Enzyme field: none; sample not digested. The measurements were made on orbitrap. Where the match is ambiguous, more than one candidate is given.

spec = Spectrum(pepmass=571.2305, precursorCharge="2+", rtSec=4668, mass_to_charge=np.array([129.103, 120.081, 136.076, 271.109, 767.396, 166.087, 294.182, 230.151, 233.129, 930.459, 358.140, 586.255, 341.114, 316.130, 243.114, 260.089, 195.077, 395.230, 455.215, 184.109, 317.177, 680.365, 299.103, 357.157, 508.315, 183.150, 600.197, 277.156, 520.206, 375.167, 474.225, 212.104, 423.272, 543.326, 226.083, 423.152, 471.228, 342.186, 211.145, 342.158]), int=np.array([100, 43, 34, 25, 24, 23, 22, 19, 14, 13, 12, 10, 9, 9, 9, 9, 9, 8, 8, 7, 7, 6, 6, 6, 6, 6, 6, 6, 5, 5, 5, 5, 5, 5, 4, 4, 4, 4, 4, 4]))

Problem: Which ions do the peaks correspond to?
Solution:
166.087 → y1
342.186 → b3
471.228 → b4
586.255 → b5
120.081 → F immonium

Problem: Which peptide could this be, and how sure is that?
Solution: {"MPLEDM[Oxidation]NEF": "confident"}
Further peaks fit a co-eluting peptide: NPYSGDLTKF [z=2] - b2 212.104, y2 294.182, b3 375.167, y3 395.230, y4 508.315, y6 680.365, y7 767.396, y8 930.459